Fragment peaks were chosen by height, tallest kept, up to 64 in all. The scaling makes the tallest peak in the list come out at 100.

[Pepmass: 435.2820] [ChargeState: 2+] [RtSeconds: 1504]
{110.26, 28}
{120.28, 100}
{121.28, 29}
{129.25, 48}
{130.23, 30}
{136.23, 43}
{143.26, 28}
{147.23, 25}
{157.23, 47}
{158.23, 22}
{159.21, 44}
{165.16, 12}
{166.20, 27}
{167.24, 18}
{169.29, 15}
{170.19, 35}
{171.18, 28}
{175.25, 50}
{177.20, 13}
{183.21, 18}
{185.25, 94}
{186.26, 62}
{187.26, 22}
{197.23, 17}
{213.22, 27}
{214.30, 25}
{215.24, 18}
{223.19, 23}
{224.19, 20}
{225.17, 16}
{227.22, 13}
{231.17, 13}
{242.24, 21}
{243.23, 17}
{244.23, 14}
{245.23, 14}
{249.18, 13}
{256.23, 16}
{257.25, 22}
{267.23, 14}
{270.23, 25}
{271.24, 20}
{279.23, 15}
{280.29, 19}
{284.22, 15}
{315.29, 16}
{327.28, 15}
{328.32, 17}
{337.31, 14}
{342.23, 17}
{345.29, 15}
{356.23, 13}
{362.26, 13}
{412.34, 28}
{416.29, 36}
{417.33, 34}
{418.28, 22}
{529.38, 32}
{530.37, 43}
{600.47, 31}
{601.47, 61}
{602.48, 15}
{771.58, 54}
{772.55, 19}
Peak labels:
* 175.25 = y1
* 345.29 = y3
* 416.29 = y4
* 529.38 = y5
* 600.47 = y6
* 270.23 = b3
* 256.23 = y2-18
* 257.25 = y2-17
* 327.28 = y3-18
* 328.32 = y3-17
* 129.25 = a2
* 242.24 = a3
* 157.23 = b2 or y1-18
Likeliest peptide: VGLAIAAVR (99%)
Modified residues: none; Calculated monoisotopic mass: 868.5494 Da; Error: +0.0 ppm; Explained intensity: 22%; Backbone bonds with an ion: 5 of 8; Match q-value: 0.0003; Organism: Apis mellifera; Order not shown by the fragments: V1-L3, A7-V8

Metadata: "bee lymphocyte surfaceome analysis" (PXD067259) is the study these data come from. Sampled organism(s): Apis mellifera. Sample details: material: hemocytes; extract: cell-surface tryptic shaving peptides. Protease used: trypsin. Instrument used: Orbitrap Exploris 240. Fragmentation used: HCD. Low-resolution MS/MS; allow 0.5 m/z on fragment masses.